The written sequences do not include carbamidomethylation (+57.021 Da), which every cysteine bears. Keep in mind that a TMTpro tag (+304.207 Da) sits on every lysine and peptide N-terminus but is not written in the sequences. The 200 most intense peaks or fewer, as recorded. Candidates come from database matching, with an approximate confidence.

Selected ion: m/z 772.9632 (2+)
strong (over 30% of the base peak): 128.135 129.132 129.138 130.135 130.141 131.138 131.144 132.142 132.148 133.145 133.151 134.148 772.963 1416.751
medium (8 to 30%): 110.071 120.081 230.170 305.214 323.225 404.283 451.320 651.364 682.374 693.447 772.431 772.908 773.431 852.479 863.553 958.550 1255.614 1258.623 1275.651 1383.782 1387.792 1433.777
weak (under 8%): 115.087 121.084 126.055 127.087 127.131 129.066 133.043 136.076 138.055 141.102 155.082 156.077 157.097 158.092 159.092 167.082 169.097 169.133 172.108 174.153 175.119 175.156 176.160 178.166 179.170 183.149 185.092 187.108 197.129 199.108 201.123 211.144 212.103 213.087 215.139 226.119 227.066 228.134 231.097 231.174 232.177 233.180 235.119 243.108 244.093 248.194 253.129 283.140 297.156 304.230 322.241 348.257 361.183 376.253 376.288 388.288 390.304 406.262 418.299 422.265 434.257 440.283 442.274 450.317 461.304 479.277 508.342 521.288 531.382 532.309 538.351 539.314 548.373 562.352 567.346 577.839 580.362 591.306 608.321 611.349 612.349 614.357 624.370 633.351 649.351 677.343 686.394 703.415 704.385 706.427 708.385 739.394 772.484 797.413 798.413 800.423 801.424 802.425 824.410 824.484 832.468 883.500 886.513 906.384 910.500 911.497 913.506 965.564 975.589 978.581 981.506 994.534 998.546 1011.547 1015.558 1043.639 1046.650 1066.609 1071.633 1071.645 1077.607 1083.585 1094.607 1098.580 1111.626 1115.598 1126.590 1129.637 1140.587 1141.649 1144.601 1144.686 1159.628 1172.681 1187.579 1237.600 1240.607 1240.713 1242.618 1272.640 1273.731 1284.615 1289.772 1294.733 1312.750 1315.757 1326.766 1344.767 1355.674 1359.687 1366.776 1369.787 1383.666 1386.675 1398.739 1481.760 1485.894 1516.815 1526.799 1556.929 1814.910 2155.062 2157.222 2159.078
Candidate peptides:
* VYN[+0.9840]GILEK (prob. 99%)
Modified residues: deamidation on N3
Error: +0.7 ppm
Intensity explained: 66%
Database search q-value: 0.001
Protein match: Stromal interaction molecule 2 (Stim2, A0A8I6A6S4)
Taxon: Rattus norvegicus
Order not fixed by the main ion series: none
Fragment matches:
451.320: y1 +K
580.362: y2 +E
693.447: y3 +L
863.553: y5 +GI
978.581: y6 +N[+0.9840]
1141.649: y7 +Y
404.283: b1 +V
567.346: b2 +Y
682.374: b3 +N[+0.9840]
739.394: b4 +G
852.479: b5 +I
965.564: b6 +L
1094.607: b7 +E
562.352: y2-H2O
376.288: a1
824.484: a5
1066.609: a7
772.963: precursor²⁺
136.076: immonium Y
305.214: intact tag
127.131: reporter ion
128.135: reporter ion
129.132: reporter ion
129.138: reporter ion
130.135: reporter ion
130.141: reporter ion
131.138: reporter ion
131.144: reporter ion
132.142: reporter ion
132.148: reporter ion
133.145: reporter ion
133.151: reporter ion
134.148: reporter ion

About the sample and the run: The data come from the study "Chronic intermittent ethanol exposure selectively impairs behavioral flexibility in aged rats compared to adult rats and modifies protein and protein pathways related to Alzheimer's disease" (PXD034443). The sample originates from Rattus norvegicus. Proteins were digested with trypsin. Which instrument? Q Exactive HF.